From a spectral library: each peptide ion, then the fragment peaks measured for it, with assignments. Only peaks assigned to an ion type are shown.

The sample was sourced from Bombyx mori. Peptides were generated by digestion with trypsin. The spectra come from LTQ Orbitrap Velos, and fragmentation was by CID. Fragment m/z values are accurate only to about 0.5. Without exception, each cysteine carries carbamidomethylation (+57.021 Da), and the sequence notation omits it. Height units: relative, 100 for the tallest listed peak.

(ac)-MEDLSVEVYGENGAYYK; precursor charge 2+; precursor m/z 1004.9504
310.44 (int. 13) "y2"
473.35 (int. 23) "y3"
531.37 (int. 9) "b4"
600.41 (int. 7) "b5-18"
601.32 (int. 20) "y5"
618.44 (int. 11) "b5"
699.50 (int. 40) "b6-18"
700.45 (int. 12) "b6-18 M+1"
715.61 (int. 18) "y6"
844.44 (int. 13) "y7"
846.48 (int. 36) "b7"
847.48 (int. 13) "b7 M+1"
883.60 (int. 14) "y8-18"
901.51 (int. 69) "y8"
945.52 (int. 91) "b8"
946.54 (int. 14) "b8 M+1"
1064.60 (int. 50) "y9"
1108.66 (int. 100) "b9"
1109.59 (int. 44) "b9 M+1"
1146.81 (int. 5) "y10-17"
1163.73 (int. 23) "y10"
1164.71 (int. 18) "y10 M+1"
1292.77 (int. 30) "y11"
1293.75 (int. 30) "y11 M+1"
1391.89 (int. 7) "y12"
1465.80 (int. 6) "b13"
1519.70 (int. 6) "b14-17"
1536.90 (int. 29) "b14"
1537.81 (int. 24) "b14 M+1"
Confidence: near certain, 99%